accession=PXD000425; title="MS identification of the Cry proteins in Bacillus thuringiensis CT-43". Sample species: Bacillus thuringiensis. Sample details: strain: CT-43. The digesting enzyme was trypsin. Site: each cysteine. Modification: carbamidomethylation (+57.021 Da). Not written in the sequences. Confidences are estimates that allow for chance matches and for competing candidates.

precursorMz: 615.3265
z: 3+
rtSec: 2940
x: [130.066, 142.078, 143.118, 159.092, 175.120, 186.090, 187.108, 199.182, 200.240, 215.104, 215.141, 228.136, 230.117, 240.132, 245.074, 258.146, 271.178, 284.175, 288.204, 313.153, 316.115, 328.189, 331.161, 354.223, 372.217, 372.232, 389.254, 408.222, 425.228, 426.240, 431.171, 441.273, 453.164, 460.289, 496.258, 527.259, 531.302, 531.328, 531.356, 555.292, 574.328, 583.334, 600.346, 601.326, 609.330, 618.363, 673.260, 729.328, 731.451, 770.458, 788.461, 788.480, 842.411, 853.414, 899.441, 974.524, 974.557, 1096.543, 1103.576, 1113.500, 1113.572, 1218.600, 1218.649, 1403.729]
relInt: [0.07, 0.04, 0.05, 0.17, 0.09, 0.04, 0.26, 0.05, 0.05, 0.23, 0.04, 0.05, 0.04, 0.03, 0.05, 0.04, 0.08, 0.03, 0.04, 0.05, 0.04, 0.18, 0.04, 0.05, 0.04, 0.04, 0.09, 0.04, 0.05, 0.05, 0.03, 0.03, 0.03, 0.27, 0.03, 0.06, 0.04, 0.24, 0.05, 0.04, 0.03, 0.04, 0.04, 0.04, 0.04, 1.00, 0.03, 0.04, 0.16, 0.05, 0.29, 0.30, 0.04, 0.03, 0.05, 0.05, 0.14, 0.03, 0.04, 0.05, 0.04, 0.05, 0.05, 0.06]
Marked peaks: 159.092 is W immonium | 175.120 is y1 | 186.090 is int(NA) | 187.108 is a2 | 215.104 is b2 | 215.141 is int(TL) | 228.136 is int(LN) | 230.117 is int(SAA) | 258.146 is int(GIS) | 271.178 is y2-NH3 | 288.204 is y2 | 316.115 is int(ADE) | 328.189 is b3 | 331.161 is int(SAAT) | 372.217 is y3-NH3 | 389.254 is y3 | 441.273 is b4 | 460.289 is y4 | 531.328 is y5 | 600.346 is y6-H2O | 601.326 is y6-NH3 | 609.330 is prec-H2O 3+ | 618.363 is y6 | 731.451 is y7 | 770.458 is y8-H2O | 788.461 is y8 | 974.557 is y9 | 1103.576 is y10 | 1113.500 is b10 | 1218.600 is y11
Plausible peptides:
1. DVILNADEWGISAATLR 99%
PTMs: none
Calculated monoisotopic mass: 1842.9476 Da
Intensity explained: 69%
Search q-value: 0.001
Precursor neutral mass: 1842.958 Da
Residues whose order the peaks leave open: D1-V2, N5-A6